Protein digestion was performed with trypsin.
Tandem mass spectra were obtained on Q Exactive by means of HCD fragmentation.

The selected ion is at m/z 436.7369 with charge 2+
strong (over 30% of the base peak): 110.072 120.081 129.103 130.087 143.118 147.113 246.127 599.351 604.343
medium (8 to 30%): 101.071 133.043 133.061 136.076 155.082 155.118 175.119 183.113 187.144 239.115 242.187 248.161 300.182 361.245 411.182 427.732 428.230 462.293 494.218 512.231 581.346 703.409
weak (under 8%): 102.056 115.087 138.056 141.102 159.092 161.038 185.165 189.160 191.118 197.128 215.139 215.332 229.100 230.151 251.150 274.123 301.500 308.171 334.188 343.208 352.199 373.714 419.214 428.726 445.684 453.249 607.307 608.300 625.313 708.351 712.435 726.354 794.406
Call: C[Carbamidomethyl]IHTLTK (75%); alternatively C[Carbamidomethyl]LHTLTK (25%)
Leucine and isoleucine cannot be told apart here.
Precursor neutral mass: 871.459 Da
Ion assignments, taking the likeliest candidate:
110.072  immonium H
129.103  y1-H2O
130.087  y1-NH3
133.043  a1
147.113  y1
187.144  internal TL-CO
197.128  internal TL-H2O
215.139  internal TL
230.151  y2-H2O
239.115  internal HT
246.127  a2
248.161  y2
251.150  internal IH
274.123  b2
300.182  y5 2+
334.188  internal IHT-H2O
352.199  internal IHT
361.245  y3
411.182  b3
427.732  prec-H2O 2+
453.249  internal HTLT
462.293  y4
494.218  b4-H2O
512.231  b4
581.346  y5-H2O
599.351  y5
607.307  b5-H2O
625.313  b5
708.351  b6-H2O
712.435  y6
726.354  b6